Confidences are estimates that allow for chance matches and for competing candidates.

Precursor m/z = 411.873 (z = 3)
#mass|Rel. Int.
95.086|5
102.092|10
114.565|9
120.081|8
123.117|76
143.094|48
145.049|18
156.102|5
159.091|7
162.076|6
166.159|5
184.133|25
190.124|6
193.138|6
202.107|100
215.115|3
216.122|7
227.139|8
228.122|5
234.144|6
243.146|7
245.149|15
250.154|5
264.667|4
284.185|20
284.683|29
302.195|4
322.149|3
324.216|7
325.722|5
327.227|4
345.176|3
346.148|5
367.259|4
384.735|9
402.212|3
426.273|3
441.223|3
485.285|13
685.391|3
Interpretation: FHVGPFWESK - 0.60
Precursor neutral mass: 1232.597 Da
Annotated peaks:
y2 234.144
b4 441.223
y3-18 345.176
Imm-F 120.081
Imm-W 159.091

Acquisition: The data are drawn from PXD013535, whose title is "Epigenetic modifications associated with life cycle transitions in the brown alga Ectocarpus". The biological material was derived from Ectocarpus siliculosus. The proteins had been digested by trypsin. Instrument = Q Exactive HF-X; fragmentation = HCD.